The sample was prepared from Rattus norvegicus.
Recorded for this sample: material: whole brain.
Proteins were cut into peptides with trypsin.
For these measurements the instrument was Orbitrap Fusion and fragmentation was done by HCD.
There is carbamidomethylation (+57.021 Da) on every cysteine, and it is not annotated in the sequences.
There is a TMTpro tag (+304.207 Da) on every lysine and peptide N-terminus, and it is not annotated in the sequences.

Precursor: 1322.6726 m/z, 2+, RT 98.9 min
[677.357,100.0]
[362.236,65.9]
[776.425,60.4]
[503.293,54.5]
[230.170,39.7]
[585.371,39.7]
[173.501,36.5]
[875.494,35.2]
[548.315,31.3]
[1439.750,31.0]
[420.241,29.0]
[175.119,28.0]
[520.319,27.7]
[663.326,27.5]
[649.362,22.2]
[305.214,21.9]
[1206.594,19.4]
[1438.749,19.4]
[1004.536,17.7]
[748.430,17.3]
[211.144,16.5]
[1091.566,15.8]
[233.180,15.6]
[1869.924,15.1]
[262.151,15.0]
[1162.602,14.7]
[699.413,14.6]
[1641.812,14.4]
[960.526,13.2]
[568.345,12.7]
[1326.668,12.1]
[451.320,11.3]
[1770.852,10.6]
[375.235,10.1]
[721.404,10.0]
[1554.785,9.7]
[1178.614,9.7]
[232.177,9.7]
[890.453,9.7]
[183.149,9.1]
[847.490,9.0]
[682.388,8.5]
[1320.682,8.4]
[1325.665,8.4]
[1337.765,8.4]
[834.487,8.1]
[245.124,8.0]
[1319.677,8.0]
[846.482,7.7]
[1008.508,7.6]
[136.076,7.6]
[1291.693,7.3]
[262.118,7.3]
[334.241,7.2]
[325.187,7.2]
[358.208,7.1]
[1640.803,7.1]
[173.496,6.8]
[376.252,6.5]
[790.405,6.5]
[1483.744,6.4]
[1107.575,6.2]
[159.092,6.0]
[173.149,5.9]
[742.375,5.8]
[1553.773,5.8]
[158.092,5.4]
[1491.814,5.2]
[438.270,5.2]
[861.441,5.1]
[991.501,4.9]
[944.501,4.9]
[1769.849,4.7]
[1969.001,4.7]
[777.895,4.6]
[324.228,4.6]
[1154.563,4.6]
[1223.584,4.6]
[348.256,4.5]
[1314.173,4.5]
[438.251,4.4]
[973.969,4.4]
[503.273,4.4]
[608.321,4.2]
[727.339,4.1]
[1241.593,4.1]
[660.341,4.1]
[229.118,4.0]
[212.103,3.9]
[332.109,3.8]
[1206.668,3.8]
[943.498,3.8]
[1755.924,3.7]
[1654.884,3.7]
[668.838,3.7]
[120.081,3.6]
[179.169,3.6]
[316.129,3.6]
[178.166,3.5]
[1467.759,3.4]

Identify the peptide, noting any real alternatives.
GWEVVESDLYAMNFNPLISR
Conf.: 99%
Could also be: none close

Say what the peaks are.
b3 (677.36) | b1 (362.24) | b4 (776.43) | y5 (585.37) | b5 (875.49) | b2 (548.32) | y12 isotope (1439.75) | y1 (175.12) | a2 (520.32) | a3 (649.36) | intact tag (305.21) | b8 (1206.59) | y12 (1438.75) | b6 (1004.54) | a4 (748.43) | internal PL (211.14) | b7 (1091.57) | y2 (262.15) | y10 (1162.60) | y6 (699.41) | y8 (960.53) | y5-NH3 (568.35) | y11 isotope (1326.67) | y3 (375.24) | b11 isotope (1554.79) | internal PL-CO (183.15) | y6-NH3 (682.39) | b9 isotope (1320.68) | y11 (1325.67) | y2-NH3 (245.12) | b9 (1319.68) | y7 (846.48) | imm Y (136.08) | internal NF (262.12) | a1 (334.24) | internal NPL (325.19) | y3-NH3 (358.21) | y14 (1640.80) | imm W (159.09) | b11 (1553.77) | y1-NH3 (158.09) | internal NPLI (438.27) | y15 (1769.85) | internal PLI (324.23) | internal EV (229.12) | internal NP (212.10) | internal ESD (332.11) | y8-NH3 (943.50) | imm F (120.08) | internal WE (316.13)

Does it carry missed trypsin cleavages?
No missed cleavages.

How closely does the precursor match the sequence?
The calculated m/z comes out at 1322.6737, for an error of -0.8 ppm.